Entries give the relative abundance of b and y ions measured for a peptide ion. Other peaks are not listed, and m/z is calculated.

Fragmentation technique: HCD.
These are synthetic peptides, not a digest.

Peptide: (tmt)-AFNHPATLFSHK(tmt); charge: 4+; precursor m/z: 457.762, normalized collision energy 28
257.171:410 (y2(2+))
300.687:180 (y3(2+))
301.207:20 (b1)
350.192:350 (b4(2+))
374.221:110 (y4(2+))
376.276:559 (y1)
377.224:999 (y8(3+))
398.719:30 (b5(2+))
422.910:50 (y9(3+))
430.763:90 (y5(2+))
434.237:100 (b6(2+))
448.276:110 (b2)
481.287:300 (y6(2+))
484.761:140 (b7(2+))
484.924:30 (b11(3+))
513.335:230 (y2)
516.806:310 (y7(2+))
541.303:100 (b8(2+))
562.319:839 (b3)
565.332:839 (y8(2+))
600.367:200 (y3)
614.837:50 (b9(2+))
658.353:50 (b10(2+))
699.378:270 (b4)
747.435:90 (y4)
860.519:10 (y5)

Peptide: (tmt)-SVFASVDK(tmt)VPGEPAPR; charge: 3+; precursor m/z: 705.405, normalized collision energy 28
175.119:50 (y1)
272.172:50 (y2)
317.202:50 (b1)
416.271:70 (b2)
440.262:949 (y4)
563.339:40 (b3)
590.356:999 (y9(2+))
626.326:20 (y6)
634.376:40 (b4)
646.884:230 (b8(2+))
647.869:90 (y10(2+))
696.419:839 (b9(2+))
721.408:30 (b5)
723.378:340 (y7)
740.920:40 (y12(2+))
773.456:40 (b11(2+))
776.438:40 (y13(2+))
822.447:40 (y8)
837.977:979 (b12(2+))
849.972:80 (y14(2+))
899.507:40 (y15(2+))
922.022:110 (b14(2+))
935.504:220 (b7)
970.548:30 (b15(2+))

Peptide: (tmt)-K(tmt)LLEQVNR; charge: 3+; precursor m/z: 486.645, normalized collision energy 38
175.119:549 (y1)
289.162:60 (y2)
294.218:310 (b1(2+))
350.760:350 (b2(2+))
388.230:80 (y3)
407.302:400 (b3(2+))
471.823:749 (b4(2+))
516.289:250 (y4)
535.852:999 (b5(2+))
585.387:250 (b6(2+))
587.428:40 (b1)
642.408:360 (b7(2+))
645.331:230 (y5)
700.512:20 (b2)
758.416:140 (y6)
813.596:10 (b3)
871.500:150 (y7)
942.639:30 (b4)
1070.697:20 (b5)

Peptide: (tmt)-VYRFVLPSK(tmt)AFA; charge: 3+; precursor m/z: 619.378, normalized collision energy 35
237.123:70 (y2)
324.705:210 (b3(2+))
329.239:90 (b1)
398.239:100 (b4(2+))
425.255:180 (y6(2+))
447.774:160 (b5(2+))
481.797:30 (y7(2+))
492.302:40 (b2)
504.316:270 (b6(2+))
552.842:40 (b7(2+))
596.358:240 (b8(2+))
604.866:20 (y9(2+))
648.403:10 (b3)
665.418:70 (y4)
682.916:40 (y10(2+))
752.450:110 (y5)
764.448:100 (y11(2+))
774.987:20 (b9(2+))
810.505:10 (b10(2+))
849.503:999 (y6)
894.540:50 (b5)
962.587:120 (y7)
1007.624:110 (b6)
1061.656:30 (y8)
1208.724:60 (y9)

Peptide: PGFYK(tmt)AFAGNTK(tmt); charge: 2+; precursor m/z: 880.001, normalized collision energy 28
302.150:159 (b3)
376.276:818 (y1)
477.323:340 (y2)
647.898:272 (y8(2+))
648.388:999 (y4)
719.425:681 (y5)
729.429:568 (y9(2+))
802.964:522 (y10(2+))
822.471:954 (b5)
831.474:454 (y11(2+))
866.493:885 (y6)
893.508:568 (b6)
937.530:704 (y7)
1040.577:409 (b7)
1111.614:318 (b8)
1282.678:204 (b10)

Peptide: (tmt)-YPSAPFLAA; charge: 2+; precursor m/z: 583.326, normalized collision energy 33
161.092:150 (y2)
274.176:30 (y3)
393.234:150 (b1)
490.286:10 (b2)
518.297:20 (y5)
577.318:50 (b3)
648.355:999 (b4)
745.408:20 (b5)
892.477:839 (b6)
1005.561:80 (b7)

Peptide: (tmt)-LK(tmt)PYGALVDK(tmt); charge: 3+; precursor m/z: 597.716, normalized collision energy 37
246.155:20 (y2(2+))
343.254:340 (b1)
350.760:699 (b2(2+))
376.276:999 (y1)
399.286:40 (b3(2+))
480.818:260 (b4(2+))
491.303:669 (y2)
509.328:420 (b5(2+))
544.847:959 (b6(2+))
546.319:40 (y8(2+))
590.371:559 (y3)
601.389:779 (b7(2+))
650.923:220 (b8(2+))
700.512:270 (b2)
703.455:330 (y4)
708.437:539 (b9(2+))
724.948:310 (y9(2+))
774.492:160 (y5)
831.514:340 (y6)
960.628:40 (b4)
994.577:130 (y7)
1017.650:100 (b5)
1088.687:130 (b6)
1091.630:739 (y8)
1201.771:110 (b7)
1300.839:50 (b8)
1415.866:30 (b9)

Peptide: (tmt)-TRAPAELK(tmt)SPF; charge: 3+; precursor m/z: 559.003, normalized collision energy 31
166.086:235 (y1)
244.163:196 (b2(2+))
263.139:999 (y2)
279.682:78 (b3(2+))
350.171:372 (y3)
428.248:568 (b6(2+))
484.790:235 (b7(2+))
487.319:157 (b2)
655.409:294 (b4)
663.419:705 (b8(2+))
706.935:744 (b9(2+))
707.429:920 (y4)
820.513:450 (y5)
855.489:196 (b6)
949.556:137 (y6)
968.573:137 (b7)
1117.646:215 (y8)
1188.683:98 (y9)

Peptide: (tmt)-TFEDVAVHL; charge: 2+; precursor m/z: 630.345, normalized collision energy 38
269.161:999 (y2)
331.218:70 (b1)
368.229:60 (y3)
439.266:30 (y4)
478.286:50 (b2)
538.335:20 (y5)
564.798:30 (b8(2+))
607.329:70 (b3)
722.356:629 (b4)
821.424:400 (b5)
892.461:829 (b6)
991.530:280 (b7)

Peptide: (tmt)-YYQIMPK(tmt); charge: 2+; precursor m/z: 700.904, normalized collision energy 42
376.276:450 (y1)
393.234:529 (b1)
473.328:999 (y2)
556.297:350 (b2)
604.369:200 (y3)
684.355:739 (b3)
717.453:50 (y4)
797.440:210 (b4)
845.512:20 (y5)
928.480:80 (b5)
1008.575:20 (y6)